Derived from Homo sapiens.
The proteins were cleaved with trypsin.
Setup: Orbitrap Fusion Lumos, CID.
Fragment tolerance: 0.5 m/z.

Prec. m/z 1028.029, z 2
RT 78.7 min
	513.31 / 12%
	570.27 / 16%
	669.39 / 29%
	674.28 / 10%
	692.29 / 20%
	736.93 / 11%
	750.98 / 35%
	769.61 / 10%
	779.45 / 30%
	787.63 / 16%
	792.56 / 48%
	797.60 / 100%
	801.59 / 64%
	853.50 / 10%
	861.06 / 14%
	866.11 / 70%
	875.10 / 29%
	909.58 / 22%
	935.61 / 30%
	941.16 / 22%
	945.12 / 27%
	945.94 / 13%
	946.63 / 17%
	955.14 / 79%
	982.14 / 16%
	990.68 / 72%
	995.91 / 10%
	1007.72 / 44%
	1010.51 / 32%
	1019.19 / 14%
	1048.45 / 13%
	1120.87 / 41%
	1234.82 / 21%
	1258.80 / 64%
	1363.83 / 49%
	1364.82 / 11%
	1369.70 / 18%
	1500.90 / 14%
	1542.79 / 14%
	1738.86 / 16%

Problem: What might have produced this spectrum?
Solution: [TMT6plex]-SPVGVQPILNEHTFC[Carbamidomethyl]AG
Posterior probability: 0.99

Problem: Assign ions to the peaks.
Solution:
* 797.60 = b(6)
* 955.14 = b(15)++
* 990.68 = b(16)++ or b(8)-NH3
* 801.59 = b(13)++
* 1258.80 = y(11)
* 1363.83 = b(11)
* 1007.72 = b(8)
* 1120.87 = b(9)
* 750.98 = b(12)++
* 779.45 = b(6)-H2O
* 935.61 = y(8)
* 669.39 = b(5)
* 875.10 = b(14)++
* 1234.82 = b(10)
* 692.29 = y(6)
* 1369.70 = y(12)-NH3
* 1738.86 = y(16)
* 570.27 = b(4)
* 1500.90 = b(12)
* 1542.79 = y(14)
* 861.06 = y(16)-H2O++
* 1019.19 = precursor-H2O++
* 1048.45 = y(9)
* 513.31 = b(3)
* 1364.82 = b(11) iso1
* 769.61 = a(6)
* 674.28 = y(6)-H2O

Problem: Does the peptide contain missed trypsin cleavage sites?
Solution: No.

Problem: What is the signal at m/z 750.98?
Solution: The identity of the m/z 750.98 peak is b(12)++: the first 12 residues (SPVGVQPILNEH), charge 2+.